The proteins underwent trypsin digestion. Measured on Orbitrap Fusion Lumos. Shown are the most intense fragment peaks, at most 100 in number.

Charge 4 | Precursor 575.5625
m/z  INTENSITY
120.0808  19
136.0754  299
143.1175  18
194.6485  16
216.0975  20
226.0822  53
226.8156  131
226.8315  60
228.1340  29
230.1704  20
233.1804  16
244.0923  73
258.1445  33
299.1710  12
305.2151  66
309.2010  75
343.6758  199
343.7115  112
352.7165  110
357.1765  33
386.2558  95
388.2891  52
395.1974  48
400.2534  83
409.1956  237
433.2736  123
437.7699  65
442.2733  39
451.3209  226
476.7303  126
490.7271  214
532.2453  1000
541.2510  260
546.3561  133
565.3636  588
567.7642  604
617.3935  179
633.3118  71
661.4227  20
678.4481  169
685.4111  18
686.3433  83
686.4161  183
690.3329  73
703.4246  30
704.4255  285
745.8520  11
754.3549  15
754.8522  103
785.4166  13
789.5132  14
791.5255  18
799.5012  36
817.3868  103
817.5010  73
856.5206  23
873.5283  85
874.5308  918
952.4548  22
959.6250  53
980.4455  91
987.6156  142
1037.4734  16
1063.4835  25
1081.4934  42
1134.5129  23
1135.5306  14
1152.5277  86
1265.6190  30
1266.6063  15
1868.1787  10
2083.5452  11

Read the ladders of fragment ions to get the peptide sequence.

The precursor's neutral mass is 2298.221 Da, given m/z 575.5625 and charge 4+.

y series, C-terminal end first, starting from the mass of water plus a proton (19.018):
y1 451.3209: +432.3031 = K(+304.21)
y2 565.3636: +114.0427 = N
y3 678.4481: +113.0845 = L/I
y4 791.5255: +113.0774 = L/I
Remaining mass between the last y ion and MH+: 1507.70 = an open gap

b series from the N-terminal end, starting value H+ (1.007):
b1 442.2733: +441.2660 = H with the terminal +304.21
b3 686.3433: +244.0700 = perhaps D + E, or M(+15.99) + P (order unknown)
b4 817.3868: +131.0435 = M
b5 980.4455: +163.0587 = Y
b6 1081.4934: +101.0479 = T
b7 1152.5277: +71.0343 = A
b8 1265.6190: +113.0913 = L/I

Joining the ladders at b 1265.6190 and y 791.5255: 243.09 = perhaps D + Q, or E + N, or G + W (order unknown)

That gives (+304.21)-H[gap 244.0700]MYTAL[gap 243.09]LLNK(+304.21); these steps do not settle the rest. I and L are not distinguished.

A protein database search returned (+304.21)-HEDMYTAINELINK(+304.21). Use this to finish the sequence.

Gap 244.0700 -> ED (244.070)
Gap 243.09 -> NE (243.086)
Peptide mass: 2298.218 Da (calculated).

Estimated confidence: high, 99%
Fragment ions:
* 451.3209 = y(1)
* 565.3636 = y(2)
* 678.4481 = y(3)
* 791.5255 = y(4)
* 442.2733 = b(1)
* 686.3433 = b(3)
* 343.6758 = b(3)++
* 817.3868 = b(4)
* 409.1956 = b(4)++
* 980.4455 = b(5)
* 490.7271 = b(5)++
* 1081.4934 = b(6)
* 541.2510 = b(6)++
* 1152.5277 = b(7)
* 1265.6190 = b(8)
* 633.3118 = b(8)++
* 690.3329 = b(9)++
* 754.8522 = b(10)++
* 661.4227 = y(3)-NH3
* 1063.4835 = b(6)-H2O
* 532.2453 = b(6)-H2O++
* 1134.5129 = b(7)-H2O
* 567.7642 = b(7)-H2O++
* 745.8520 = b(10)-H2O++
* 952.4548 = a(5)
* 216.0975 = internal NE-CO
* 226.0822 = internal NE-H2O
* 228.1340 = internal IN
* 244.0923 = internal NE
* 299.1710 = internal AIN
* 357.1765 = internal INE
* 136.0754 = Y immonium
* 305.2151 = whole tag